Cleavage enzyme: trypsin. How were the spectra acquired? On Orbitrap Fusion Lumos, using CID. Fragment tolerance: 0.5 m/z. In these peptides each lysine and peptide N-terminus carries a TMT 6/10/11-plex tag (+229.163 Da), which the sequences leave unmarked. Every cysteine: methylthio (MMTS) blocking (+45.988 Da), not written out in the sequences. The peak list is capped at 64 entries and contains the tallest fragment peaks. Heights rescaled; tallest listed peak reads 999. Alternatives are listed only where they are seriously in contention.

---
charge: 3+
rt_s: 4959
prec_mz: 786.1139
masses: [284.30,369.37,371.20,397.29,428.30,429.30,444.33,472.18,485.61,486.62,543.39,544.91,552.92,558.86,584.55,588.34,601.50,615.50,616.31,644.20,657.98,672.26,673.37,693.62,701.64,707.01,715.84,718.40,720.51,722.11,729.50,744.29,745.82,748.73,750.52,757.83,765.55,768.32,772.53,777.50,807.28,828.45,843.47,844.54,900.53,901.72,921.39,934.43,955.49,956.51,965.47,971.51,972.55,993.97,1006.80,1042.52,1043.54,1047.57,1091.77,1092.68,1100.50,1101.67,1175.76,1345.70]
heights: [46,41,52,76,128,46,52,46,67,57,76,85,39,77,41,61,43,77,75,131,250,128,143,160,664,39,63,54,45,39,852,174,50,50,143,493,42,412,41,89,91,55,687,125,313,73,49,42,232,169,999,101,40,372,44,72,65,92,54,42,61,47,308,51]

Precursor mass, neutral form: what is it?
In daltons, 2355.320, from (m/z − 1.00728) × 3.

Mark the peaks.
y6 744.29, y8 +PN 955.49, y16(2+) 1006.80, b6(2+) 558.86, b7(2+) +L 615.50, b8(2+) +G 644.20, b9(2+) +D 701.64, b11(2+) +PN 807.28, b16(2+) 1091.77, y8 13C 956.51

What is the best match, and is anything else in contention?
{"DGKPLFLGDPNVELLDR": "firm, 98%"}

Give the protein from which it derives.
Hemicentin-1 (HMCN1, Q96RW7), residues 1490 to 1506.

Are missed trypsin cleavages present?
No.